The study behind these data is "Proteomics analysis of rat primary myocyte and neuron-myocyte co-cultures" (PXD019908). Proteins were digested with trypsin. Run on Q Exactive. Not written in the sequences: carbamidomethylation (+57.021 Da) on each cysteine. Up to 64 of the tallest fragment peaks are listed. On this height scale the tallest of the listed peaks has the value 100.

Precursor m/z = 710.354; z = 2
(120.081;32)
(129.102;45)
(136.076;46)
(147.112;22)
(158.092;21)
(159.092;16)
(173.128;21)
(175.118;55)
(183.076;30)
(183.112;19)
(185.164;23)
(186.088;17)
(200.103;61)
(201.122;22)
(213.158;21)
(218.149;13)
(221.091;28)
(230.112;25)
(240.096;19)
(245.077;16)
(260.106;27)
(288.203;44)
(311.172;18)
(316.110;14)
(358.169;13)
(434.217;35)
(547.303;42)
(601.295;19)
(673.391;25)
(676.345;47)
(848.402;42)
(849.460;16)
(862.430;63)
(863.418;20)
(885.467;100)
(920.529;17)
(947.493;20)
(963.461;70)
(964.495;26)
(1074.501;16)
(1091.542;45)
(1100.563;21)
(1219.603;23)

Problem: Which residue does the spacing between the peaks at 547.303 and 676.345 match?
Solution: The spacing of 129.042 matches glutamate (E), whose residue mass is 129.043.

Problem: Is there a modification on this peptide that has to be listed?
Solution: The answer is no.

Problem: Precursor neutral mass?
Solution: That works out to 1418.693 Da: (m/z − 1.00728) × 2.

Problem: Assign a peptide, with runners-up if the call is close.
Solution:
  VTQQTWEIMQR 99%

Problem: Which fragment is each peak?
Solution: y7 (963.461), y6 (862.430), y1 (175.118), y5 (676.345), y8 (1091.542), y4 (547.303), y3 (434.217), internal MQ (260.106), internal TQ (230.112), y9 (1219.603), b2 (201.122), a2 (173.128), y1-NH3 (158.092), b2-H2O (183.112), y9-H2O++ (601.295), b3-H2O (311.172), W immonium (159.092), y8-NH3 (1074.501)

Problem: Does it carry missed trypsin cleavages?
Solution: No missed cleavages.